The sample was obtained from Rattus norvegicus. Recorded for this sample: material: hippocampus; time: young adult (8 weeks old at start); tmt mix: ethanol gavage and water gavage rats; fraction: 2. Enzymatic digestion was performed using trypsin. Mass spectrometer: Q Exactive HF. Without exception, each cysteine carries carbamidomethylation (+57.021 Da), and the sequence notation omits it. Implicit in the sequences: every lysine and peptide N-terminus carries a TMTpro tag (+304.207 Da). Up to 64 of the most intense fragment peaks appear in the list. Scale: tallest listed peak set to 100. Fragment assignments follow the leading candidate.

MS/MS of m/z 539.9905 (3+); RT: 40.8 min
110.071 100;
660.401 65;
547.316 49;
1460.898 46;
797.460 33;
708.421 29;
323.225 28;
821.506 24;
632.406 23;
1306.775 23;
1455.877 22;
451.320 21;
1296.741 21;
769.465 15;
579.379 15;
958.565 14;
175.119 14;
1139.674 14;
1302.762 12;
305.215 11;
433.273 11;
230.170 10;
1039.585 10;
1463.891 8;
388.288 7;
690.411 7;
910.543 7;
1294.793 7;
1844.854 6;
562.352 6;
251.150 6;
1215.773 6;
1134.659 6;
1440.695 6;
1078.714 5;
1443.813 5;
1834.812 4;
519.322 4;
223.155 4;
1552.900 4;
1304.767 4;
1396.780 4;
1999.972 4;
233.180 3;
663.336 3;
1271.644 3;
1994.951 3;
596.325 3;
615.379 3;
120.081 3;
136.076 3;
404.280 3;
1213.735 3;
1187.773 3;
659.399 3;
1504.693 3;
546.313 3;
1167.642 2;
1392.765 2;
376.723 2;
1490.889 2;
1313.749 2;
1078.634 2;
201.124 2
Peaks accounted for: 110.07 H immonium; 223.16 IH-CO internal; 251.15 IH internal; 305.22 whole tag; 433.27 b1; 451.32 y1; 519.32 a2; 547.32 b2; 562.35 y2-NH3; 579.38 y2; 632.41 a3; 660.40 b3; 690.41 y3-H2O; 708.42 y3; 769.47 a4; 797.46 b4; 821.51 y4; 910.54 b5; 958.57 y5; 1039.59 b6; 1167.64 b7
Sequences that fit: {"QNIHLEQK": "near certain"}
Mods: only the fixed ones
Explained intensity: 59%
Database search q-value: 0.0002
Measured neutral mass: 1616.950 Da
Residues the ladder does not order: none